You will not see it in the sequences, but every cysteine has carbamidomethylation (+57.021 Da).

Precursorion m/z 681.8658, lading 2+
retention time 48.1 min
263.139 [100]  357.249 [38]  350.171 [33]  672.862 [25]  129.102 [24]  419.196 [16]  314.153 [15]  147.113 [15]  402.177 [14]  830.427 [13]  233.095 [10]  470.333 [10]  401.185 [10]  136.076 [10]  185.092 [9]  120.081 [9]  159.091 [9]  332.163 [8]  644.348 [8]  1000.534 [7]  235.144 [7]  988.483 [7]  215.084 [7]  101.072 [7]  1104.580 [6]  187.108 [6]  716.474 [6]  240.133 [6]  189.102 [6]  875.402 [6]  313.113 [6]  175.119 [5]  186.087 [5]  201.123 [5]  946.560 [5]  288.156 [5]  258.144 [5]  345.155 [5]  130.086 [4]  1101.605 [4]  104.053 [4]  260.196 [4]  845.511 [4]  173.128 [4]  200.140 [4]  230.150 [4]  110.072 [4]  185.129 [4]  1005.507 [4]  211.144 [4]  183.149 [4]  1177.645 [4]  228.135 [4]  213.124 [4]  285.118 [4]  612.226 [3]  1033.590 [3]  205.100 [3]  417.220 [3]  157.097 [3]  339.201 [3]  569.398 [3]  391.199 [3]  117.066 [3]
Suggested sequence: QGGSSTEFVLPLK
ID confidence: 99%
Chemical formula: C61H99N15O20; Calculated monoisotopic mass: 1361.7191 Da; Precursor error: -1.5 ppm; Explained intensity: 30%; Backbone bonds with an ion: 10 of 12; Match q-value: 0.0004; Source protein: Dolichyl-diphosphooligosaccharide--protein glycosyltransferase subunit 2 (PSYICH_LOCUS5376, A0A9P0CQR2); Protein's organism: Psylliodes chrysocephalus; Neutral mass: 1361.717 Da
Identified fragments:
y3 357.249
precursor-H2O 2+ 672.862
y1-H2O 129.102
y1 147.113
y4 470.333
imm F 120.081
a1 101.072
y6 716.474
b4-NH3 313.113
b2 186.087
y8 946.560
y1-NH3 130.086
y2 260.196
y7 845.511
y11 1177.645
y9 1033.590
y5 569.398

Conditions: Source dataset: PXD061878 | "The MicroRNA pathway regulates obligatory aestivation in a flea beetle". The sample is from Psylliodes chrysocephalus. Sample details: material: whole body, adult females (pool of 4). The peptides come from proteins digested with trypsin. Instrument: Q Exactive (fragmentation by HCD).